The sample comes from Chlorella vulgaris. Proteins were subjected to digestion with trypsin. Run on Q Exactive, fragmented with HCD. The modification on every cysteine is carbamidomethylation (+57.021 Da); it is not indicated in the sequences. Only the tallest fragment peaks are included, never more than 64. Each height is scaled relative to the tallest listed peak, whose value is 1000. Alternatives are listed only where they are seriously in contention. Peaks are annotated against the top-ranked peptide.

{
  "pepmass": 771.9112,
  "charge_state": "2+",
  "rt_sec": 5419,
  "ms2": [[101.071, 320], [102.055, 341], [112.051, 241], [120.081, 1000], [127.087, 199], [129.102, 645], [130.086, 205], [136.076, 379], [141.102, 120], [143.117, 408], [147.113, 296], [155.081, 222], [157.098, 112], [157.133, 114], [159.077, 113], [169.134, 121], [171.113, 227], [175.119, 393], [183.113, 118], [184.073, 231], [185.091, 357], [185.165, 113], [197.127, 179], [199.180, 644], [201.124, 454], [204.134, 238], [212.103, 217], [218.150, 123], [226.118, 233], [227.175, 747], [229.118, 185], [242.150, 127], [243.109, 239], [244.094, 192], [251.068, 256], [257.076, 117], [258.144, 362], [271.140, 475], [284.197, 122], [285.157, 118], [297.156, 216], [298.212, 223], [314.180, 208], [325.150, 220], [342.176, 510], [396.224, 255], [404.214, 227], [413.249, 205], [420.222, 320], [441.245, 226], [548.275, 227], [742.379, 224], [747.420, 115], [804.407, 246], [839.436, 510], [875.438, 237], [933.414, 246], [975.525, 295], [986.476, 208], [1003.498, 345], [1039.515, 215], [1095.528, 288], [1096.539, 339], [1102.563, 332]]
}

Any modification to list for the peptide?
None.

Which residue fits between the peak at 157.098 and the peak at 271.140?
A residue mass of 114.043, that of asparagine (N), matches the observed gap of 114.042.

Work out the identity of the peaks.
ion	m/z
y1 +K	147.113
y2 +G	204.134
y4 +AE	404.214
y8	804.407
y9 +A	875.438
y10 +Q	1003.498
y11 +V	1102.563
b2 +VG	157.098
b3 +N	271.140
b4 +A	342.176
b5 +V	441.245
y1-NH3	130.086
y10-NH3	986.476
b4-NH3	325.150
a2	129.102
a4	314.180
a5	413.249
GNA internal	243.109
NAV internal	285.157
imm(Q)	101.071
imm(E)	102.055

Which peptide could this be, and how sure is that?
* VGNAVVQAATEVAEGK, 99%

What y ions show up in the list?
y1, y2, y4, y8, y9, y10 and y11.

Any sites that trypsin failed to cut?
No site was missed.